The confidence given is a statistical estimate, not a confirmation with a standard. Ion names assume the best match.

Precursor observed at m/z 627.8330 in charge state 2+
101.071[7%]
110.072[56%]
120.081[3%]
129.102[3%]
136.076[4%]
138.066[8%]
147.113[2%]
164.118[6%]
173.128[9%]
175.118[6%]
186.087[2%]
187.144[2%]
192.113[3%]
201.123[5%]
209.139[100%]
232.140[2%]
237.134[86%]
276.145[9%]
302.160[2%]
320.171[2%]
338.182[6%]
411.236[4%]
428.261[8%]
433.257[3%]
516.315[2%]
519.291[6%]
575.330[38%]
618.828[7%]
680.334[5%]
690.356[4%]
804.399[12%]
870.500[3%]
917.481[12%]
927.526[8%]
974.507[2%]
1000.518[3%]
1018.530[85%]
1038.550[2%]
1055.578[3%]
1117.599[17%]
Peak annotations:
110.07 H immonium
120.08 F immonium
175.12 y1+
209.14 a2+
232.14 y2+
237.13 b2+
320.17 b3-H2O+
338.18 b3+
411.24 y4-NH3+
428.26 y4+
433.26 b4-H2O+
575.33 y5+
618.83 p-H2O++
680.33 b6+
690.36 y6+
804.40 y7+
917.48 y8+
1000.52 y9-H2O+
1018.53 y9+
1117.60 y10+
Ranked matches:
#1 HVTINDFPVGR, probability 0.99
Modifications: none | Chemical formula: C56H87N17O16 | Theoretical neutral mass: 1253.6517 Da | Mass error: -0.2 ppm | Protein: Peroxiredoxin 1 (GL50803_0015383, A8BU80) | Species: Giardia intestinalis | Observed mass: 1253.651 Da
Another precursor seems to contribute: TVQGPSGIIVER, charge 2, m/z 628.35; its peaks: b2+ 201.12, y4+ 516.32, y8+ 870.50, y9+ 927.53, y10+ 1055.58

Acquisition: Organism(s): Giardia lamblia ATCC 50803. Experimental condition: material: trophozoite cells; medium: TYI-S-33; strain: WB-C6; genotype: parental, metronidazole sensitive. The enzyme used for digestion was trypsin. Spectra were acquired by HCD fragmentation; the instrument was Q Exactive Plus.